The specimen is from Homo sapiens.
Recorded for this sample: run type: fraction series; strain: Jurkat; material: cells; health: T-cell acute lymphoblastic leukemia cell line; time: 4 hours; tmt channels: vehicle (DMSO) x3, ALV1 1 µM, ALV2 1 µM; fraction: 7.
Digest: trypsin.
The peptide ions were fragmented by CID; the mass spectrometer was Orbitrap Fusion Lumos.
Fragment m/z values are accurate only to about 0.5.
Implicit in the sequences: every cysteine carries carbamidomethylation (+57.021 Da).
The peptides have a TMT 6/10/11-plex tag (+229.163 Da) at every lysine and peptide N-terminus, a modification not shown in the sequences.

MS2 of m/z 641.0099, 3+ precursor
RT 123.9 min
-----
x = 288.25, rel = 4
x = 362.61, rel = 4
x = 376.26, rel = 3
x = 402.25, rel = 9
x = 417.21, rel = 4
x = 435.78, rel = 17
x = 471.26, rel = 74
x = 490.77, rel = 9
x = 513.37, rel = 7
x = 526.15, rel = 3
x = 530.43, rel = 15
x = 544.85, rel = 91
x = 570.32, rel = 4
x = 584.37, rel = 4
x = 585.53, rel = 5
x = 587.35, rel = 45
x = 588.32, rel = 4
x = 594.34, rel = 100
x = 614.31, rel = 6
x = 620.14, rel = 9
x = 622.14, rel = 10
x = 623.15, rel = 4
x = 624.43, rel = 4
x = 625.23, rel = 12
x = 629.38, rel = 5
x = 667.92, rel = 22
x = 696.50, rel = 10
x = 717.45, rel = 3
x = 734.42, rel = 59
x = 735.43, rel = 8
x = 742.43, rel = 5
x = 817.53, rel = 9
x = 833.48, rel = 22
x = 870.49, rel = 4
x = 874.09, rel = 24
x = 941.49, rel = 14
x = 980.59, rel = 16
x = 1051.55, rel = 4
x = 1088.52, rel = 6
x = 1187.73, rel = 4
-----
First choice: DPATQQAFVFGQNLR, probability 99%
Error: +1.2 ppm | Explained intensity: 90% | Bond coverage: 11 of 14 | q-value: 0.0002 | Taxon: Homo sapiens
Ions assigned: [(288.25, "y2 +LR"), (402.25, "y3 +N"), (530.43, "y4 +Q"), (587.35, "y5 +G"), (734.42, "y6 +F"), (833.48, "y7 +V"), (417.21, "y7++"), (980.59, "y8 +F"), (490.77, "y8++"), (1051.55, "y9 +A"), (614.31, "b4"), (742.43, "b5 +Q"), (870.49, "b6 +Q"), (435.78, "b6++"), (941.49, "b7 +A"), (471.26, "b7++"), (1088.52, "b8 +F"), (544.85, "b8++"), (1187.73, "b9 +V"), (594.34, "b9++"), (667.92, "b10++ +F"), (696.50, "b11++ +G"), (817.53, "b13++ +QN"), (874.09, "b14++ +L"), (570.32, "y5-NH3"), (717.45, "y6-NH3"), (585.53, "b9-H2O++"), (588.32, "y5 13C"), (735.43, "y6 13C")]